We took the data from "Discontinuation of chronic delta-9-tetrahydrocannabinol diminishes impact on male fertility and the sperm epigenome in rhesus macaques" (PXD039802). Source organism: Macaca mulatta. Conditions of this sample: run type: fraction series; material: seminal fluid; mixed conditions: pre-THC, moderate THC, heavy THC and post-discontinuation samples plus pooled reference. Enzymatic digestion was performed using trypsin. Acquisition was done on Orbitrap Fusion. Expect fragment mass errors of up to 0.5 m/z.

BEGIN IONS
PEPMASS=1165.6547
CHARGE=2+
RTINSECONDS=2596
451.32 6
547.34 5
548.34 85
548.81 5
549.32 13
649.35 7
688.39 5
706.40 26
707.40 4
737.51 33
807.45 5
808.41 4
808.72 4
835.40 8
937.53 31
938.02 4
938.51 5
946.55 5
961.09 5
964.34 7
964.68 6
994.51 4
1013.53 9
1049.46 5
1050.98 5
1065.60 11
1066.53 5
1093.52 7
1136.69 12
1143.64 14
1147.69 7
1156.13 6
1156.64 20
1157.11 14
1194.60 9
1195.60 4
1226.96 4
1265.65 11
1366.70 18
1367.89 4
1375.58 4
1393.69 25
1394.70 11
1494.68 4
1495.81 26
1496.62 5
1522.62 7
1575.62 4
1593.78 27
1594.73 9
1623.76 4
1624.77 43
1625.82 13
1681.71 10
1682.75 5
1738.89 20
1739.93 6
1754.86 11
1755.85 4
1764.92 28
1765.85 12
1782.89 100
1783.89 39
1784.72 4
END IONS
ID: [+304.2071]-K[+304.2071]AEGAATEEEGTPK[+304.2071]
Probability correct: 99%
Alternatives: nothing close
Formula: C82[13C]21H171N19[15N]6O34; Precursor mass error: +0.1 ppm; Explained intensity: 79%; Backbone bonds with an ion: 13 of 13; Observed mass: 2329.295 Da; Residues the ladder does not order: none
Marked peaks:
- b12, 1782.89
- y2, 548.34
- b10, 1624.77
- b12 13C, 1783.89
- b1, 737.51
- b3, 937.53
- b12-H2O, 1764.92
- y13, 1593.78
- b9, 1495.81
- y4, 706.40
- y11, 1393.69
- prec-H2O^2+, 1156.64
- b8, 1366.70
- b10 13C, 1625.82
- b6, 1136.69
- y9, 1265.65
- b5, 1065.60
- y11 13C, 1394.70
- a12, 1754.86
- b11, 1681.71
- y8, 1194.60
- y13 13C, 1594.73
- y5, 835.40
- y12, 1522.62
- y7, 1093.52
- y3, 649.35
- y1, 451.32
- y6, 964.68
- b9 13C, 1496.62
- y7^2+, 547.34
- y6-H2O, 946.55
- b5 13C, 1066.53
- b11 13C, 1682.75
- y11-H2O, 1375.58
- y4 13C, 707.40
- y8 13C, 1195.60
- b8 13C, 1367.89
- b4, 994.51